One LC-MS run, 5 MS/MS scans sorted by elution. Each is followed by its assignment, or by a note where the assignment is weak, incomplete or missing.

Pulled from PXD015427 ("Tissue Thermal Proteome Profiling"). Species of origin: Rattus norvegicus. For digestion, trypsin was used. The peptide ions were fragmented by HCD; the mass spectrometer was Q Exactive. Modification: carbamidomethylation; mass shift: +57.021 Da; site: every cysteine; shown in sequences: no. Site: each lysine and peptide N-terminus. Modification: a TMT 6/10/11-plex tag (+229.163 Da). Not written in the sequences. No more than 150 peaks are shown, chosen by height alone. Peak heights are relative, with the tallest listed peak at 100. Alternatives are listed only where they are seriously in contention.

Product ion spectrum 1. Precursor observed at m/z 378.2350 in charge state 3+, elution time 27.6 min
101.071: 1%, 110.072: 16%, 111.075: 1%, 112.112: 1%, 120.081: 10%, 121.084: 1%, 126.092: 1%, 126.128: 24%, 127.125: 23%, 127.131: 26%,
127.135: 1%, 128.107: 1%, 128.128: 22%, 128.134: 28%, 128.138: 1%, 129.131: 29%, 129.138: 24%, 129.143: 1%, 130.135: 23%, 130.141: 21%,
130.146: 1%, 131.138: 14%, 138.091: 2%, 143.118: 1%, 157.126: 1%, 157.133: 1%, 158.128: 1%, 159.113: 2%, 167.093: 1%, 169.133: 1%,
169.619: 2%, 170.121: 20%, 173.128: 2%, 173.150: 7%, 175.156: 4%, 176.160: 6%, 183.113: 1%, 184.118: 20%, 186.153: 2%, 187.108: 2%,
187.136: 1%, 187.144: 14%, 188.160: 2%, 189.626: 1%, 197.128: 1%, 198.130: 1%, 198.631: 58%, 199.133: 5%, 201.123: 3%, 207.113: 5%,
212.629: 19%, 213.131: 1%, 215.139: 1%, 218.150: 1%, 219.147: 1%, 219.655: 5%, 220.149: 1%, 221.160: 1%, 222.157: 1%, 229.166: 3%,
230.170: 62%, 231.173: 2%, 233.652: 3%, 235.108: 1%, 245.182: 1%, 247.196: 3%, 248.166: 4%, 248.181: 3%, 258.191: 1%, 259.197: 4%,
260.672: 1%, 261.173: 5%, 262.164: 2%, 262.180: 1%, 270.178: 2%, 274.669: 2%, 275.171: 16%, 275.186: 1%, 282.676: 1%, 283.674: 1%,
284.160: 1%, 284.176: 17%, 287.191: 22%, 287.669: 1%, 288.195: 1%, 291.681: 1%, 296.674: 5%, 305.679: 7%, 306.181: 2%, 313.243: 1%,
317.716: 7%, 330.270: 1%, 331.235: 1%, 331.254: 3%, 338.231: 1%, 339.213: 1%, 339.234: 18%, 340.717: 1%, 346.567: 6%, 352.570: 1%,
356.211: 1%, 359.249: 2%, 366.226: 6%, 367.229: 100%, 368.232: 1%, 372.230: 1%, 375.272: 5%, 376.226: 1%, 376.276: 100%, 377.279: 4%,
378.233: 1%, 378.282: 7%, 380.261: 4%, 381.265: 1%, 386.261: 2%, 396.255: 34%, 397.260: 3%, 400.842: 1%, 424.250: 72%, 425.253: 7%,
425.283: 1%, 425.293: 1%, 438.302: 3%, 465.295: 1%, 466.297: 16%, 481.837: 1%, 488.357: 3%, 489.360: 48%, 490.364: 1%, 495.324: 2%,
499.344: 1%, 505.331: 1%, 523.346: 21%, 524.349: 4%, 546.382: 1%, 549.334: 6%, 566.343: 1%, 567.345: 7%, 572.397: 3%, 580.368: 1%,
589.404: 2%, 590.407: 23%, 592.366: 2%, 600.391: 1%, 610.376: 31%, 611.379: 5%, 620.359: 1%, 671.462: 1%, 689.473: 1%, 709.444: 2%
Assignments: nothing assigned
Assignment: unidentified
Measured neutral mass: 1131.683 Da

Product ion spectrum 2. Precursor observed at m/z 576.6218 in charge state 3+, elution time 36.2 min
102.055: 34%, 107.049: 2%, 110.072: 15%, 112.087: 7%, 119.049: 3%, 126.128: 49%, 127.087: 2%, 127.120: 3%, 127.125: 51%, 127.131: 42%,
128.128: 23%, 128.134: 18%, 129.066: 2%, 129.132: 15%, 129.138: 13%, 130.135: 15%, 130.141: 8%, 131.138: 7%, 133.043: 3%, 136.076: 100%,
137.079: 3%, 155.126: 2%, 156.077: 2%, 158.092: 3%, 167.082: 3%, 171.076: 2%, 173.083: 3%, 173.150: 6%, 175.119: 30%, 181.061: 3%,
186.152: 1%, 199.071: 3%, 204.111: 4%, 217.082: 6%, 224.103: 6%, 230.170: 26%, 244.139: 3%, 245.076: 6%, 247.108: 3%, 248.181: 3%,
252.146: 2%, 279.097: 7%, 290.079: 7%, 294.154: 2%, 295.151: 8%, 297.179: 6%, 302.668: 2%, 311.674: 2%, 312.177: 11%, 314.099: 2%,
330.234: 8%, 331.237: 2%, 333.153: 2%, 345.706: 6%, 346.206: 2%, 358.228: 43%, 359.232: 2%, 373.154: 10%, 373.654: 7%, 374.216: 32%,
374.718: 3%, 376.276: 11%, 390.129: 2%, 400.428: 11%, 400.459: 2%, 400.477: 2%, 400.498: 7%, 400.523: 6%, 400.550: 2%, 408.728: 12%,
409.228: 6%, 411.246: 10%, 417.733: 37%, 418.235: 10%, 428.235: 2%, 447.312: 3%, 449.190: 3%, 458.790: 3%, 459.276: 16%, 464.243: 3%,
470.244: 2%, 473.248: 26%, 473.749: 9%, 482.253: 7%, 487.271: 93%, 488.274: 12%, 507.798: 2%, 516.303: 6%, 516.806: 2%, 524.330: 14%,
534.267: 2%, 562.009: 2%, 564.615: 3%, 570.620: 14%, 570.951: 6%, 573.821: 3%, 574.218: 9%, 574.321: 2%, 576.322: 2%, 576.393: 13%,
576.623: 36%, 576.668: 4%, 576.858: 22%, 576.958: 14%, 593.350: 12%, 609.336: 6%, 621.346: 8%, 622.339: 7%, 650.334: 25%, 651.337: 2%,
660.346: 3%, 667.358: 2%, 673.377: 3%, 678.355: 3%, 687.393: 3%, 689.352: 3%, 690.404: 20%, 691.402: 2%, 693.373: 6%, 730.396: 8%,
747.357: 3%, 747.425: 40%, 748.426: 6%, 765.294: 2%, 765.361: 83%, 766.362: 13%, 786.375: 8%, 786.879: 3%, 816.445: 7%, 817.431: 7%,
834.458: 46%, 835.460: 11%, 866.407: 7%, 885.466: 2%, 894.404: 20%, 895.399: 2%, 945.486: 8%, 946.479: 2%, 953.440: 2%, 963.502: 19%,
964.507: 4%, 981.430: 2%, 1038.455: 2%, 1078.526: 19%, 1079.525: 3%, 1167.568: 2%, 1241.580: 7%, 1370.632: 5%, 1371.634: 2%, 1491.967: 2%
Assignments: nothing assigned
Assignment: not identified
Measured neutral mass: 1726.844 Da

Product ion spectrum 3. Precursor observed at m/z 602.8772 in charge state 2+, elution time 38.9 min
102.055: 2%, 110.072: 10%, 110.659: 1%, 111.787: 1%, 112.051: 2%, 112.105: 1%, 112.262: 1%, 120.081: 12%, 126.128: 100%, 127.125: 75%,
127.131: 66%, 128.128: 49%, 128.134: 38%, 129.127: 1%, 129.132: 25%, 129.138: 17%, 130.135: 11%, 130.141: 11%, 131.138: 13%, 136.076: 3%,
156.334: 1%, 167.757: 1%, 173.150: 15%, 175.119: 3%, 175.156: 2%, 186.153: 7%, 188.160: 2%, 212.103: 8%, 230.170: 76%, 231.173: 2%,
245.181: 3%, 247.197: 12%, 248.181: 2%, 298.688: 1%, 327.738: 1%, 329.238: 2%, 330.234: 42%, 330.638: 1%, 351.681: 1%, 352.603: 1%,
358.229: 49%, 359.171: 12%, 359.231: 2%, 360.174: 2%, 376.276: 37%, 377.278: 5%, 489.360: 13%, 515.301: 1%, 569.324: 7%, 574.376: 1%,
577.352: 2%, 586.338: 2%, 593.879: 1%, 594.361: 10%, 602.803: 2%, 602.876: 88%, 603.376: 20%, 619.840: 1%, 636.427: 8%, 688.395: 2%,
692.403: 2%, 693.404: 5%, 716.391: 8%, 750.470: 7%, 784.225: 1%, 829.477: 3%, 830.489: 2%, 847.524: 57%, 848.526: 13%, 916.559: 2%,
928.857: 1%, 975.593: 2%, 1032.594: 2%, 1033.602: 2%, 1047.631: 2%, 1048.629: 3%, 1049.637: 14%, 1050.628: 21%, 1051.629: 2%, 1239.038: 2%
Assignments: nothing assigned
Assignment: not identified
Measured neutral mass: 1203.740 Da

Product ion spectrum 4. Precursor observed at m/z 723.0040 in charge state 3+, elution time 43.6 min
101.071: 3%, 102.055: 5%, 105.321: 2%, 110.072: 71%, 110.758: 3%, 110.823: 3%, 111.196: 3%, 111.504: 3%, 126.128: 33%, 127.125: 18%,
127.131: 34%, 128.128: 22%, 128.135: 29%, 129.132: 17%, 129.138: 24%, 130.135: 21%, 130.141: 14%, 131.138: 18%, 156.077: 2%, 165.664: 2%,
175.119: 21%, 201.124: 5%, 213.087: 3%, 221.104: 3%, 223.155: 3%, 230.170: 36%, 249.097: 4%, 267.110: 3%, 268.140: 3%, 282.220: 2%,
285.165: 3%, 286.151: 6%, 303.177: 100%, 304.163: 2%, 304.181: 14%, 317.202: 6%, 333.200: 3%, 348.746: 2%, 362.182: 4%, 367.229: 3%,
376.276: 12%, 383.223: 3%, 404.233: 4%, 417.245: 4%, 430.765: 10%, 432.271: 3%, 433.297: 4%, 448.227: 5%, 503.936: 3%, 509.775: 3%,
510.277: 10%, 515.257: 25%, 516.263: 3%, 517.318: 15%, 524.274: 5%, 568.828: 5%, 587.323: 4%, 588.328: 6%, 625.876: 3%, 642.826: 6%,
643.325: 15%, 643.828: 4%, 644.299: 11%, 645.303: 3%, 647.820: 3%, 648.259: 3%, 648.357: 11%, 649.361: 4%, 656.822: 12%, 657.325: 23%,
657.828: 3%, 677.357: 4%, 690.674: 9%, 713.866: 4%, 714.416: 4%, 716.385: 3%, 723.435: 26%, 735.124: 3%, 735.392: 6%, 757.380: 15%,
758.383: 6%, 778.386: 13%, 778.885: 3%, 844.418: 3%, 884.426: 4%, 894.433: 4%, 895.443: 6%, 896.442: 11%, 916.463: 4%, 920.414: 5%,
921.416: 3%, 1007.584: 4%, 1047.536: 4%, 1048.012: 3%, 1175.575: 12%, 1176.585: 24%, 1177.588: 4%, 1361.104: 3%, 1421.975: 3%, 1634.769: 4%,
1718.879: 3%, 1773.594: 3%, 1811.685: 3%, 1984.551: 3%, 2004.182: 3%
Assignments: nothing assigned
Assignment: no confident match
Measured neutral mass: 2165.990 Da

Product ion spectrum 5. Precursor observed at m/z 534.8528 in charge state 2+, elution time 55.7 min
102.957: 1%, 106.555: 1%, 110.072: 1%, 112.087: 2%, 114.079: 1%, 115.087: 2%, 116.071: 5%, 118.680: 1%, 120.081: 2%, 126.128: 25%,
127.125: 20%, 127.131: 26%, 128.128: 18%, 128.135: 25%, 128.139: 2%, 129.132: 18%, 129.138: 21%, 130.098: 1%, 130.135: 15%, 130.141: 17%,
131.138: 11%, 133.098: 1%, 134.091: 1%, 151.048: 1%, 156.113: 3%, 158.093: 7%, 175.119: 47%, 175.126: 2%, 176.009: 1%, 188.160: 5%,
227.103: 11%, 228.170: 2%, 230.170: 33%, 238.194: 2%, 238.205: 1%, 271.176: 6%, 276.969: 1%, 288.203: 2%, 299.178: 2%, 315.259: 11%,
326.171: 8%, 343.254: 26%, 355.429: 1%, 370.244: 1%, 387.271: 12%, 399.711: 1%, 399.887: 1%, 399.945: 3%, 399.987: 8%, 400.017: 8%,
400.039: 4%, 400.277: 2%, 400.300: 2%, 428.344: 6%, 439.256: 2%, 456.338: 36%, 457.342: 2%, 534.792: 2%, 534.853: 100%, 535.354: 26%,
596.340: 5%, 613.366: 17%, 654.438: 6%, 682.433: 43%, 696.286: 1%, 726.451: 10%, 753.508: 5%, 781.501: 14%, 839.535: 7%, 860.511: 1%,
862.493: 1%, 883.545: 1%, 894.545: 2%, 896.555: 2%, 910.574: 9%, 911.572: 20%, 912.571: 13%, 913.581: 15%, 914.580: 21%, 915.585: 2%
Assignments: immonium R-NH3 (112.087), tag reporter (126.128), tag reporter (127.125), tag reporter (127.131), tag reporter (128.128), tag reporter (128.135), tag reporter (128.139), tag reporter (129.132), tag reporter (129.138), tag reporter (130.135), tag reporter (130.141), tag reporter (131.138), y1-NH3 (158.093), y1 (175.119), int. PE (227.103), tag ion (230.170), y2-NH3 (271.176), y2 (288.203), a1 (315.259), int. PEV (326.171), b1 (343.254), y3-NH3 (370.244), y3 (387.271), a2 (428.344), int. LPEV (439.256), b2 (456.338), b2 isotope (457.342), precursor++ (534.853), precursor++ isotope (535.354), y5-NH3 (596.340), y5 (613.366), a4 (654.438), b4 (682.433), y6 (726.451), a5 (753.508), b5 (781.501)
Assignment: LLPEVLR - weak
Measured neutral mass: 1067.691 Da